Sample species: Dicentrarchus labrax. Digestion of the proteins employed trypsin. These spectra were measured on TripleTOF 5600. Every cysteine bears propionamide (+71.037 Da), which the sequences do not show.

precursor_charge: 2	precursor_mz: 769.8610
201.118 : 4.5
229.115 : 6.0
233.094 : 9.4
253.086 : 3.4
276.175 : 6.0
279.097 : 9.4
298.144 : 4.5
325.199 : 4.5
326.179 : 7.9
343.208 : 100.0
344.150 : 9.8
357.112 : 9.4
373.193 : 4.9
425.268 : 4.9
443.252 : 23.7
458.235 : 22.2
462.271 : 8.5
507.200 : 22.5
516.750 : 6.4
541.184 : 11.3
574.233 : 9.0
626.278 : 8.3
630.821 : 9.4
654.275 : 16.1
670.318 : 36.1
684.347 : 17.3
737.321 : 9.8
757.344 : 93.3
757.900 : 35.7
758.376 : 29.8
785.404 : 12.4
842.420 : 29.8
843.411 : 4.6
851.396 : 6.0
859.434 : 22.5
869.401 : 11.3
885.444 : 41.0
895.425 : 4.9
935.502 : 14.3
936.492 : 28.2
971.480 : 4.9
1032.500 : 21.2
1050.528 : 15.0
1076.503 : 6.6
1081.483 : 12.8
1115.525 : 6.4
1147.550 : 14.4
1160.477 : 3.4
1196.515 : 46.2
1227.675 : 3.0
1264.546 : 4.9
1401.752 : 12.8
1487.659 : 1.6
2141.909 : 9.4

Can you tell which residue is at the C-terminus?
R (arginine).

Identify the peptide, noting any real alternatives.
1. YDLDFKSPDDPAR, 99%

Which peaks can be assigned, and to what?
343.208 y3
757.344 y7
1196.515 b10
885.444 y8
670.318 y6
507.200 b4
458.235 y4
1032.500 y9
654.275 b5
1147.550 y10
1081.483 b9
869.401 b7
279.097 b2
630.821 y11^2
626.278 a5
326.179 y3-NH3
516.750 y9^2
851.396 b7-H2O
325.199 y3-H2O

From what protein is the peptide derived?
Beta-enolase (A0A8C4E093), residues 284 to 296 (not unique: other genes encoding it, 4).

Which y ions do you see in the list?
y3, y4, y6, y7, y8, y9, y10 and y11.

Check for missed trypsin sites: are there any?
1 skipped, after K6.

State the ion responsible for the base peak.
The m/z 343.208 peak is y3, meaning the last 3 residues (PAR), charge 1+.